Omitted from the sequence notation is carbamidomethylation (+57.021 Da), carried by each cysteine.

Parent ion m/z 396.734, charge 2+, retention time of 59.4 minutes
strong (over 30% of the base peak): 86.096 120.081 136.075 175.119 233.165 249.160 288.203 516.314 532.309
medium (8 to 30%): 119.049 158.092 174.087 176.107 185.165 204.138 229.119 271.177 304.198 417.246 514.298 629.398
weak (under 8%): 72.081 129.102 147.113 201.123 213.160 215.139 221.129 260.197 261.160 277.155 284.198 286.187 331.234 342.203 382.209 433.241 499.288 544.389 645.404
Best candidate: TVALNFK
Confidence in the match: less likely, 20%
Runners-up: LSLAFNK, less likely, 15%
Another sequence also explains some of the peaks.
Neutral mass: 791.453 Da
Marked peaks (first sequence):
mz,ion
72.08,imm(V)
86.10,imm(L/I)
120.08,imm(F)
129.10,y1-H2O+
147.11,y1+
201.12,b2+
261.16,y4++
277.16,y2-NH3+
284.20,int VAL
499.29,b5+

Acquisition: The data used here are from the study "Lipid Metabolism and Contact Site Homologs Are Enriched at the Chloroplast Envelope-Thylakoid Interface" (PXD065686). The material is from Lathyrus oleraceus. Experimental condition: material: chloroplast membrane fraction; extract: sucrose gradient membrane fraction, in-gel tryptic digest. Enzyme: trypsin. Which instrument? Orbitrap Eclipse.